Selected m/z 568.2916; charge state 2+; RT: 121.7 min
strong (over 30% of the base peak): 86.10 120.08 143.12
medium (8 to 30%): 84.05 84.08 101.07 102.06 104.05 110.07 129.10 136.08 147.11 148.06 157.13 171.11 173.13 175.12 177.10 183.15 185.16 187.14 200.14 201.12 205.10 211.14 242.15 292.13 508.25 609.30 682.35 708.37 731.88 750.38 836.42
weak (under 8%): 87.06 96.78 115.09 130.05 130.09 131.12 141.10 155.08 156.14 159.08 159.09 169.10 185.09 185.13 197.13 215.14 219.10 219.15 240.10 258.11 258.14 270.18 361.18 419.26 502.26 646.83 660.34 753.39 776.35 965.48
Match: GLEQVTFADR (firm)
Modifications: none; Elemental formula: C49H78N14O17; Calculated mass: 1134.5669 Da; Mass error: +1.5 ppm; Share of listed intensity explained: 39%; Cleavages seen: 7 of 9; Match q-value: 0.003; Observed mass: 1134.569 Da; Termini: one end was not made by the enzyme
Peak annotations: 86.10 -> imm L/I, 120.08 -> imm F, 143.12 -> a2, 609.30 -> y5, 175.12 -> y1, 171.11 -> b2, 101.07 -> imm Q, 84.05 -> imm E-18, 708.37 -> y6, 102.06 -> imm E, 836.42 -> y7, 508.25 -> y4, 361.18 -> y3

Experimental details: Experimental condition: organism: Synechococcus; treatment: cyanophage infection. Proteins were proteolysed with trypsin. Precursors were fragmented using HCD; instrument: Q Exactive.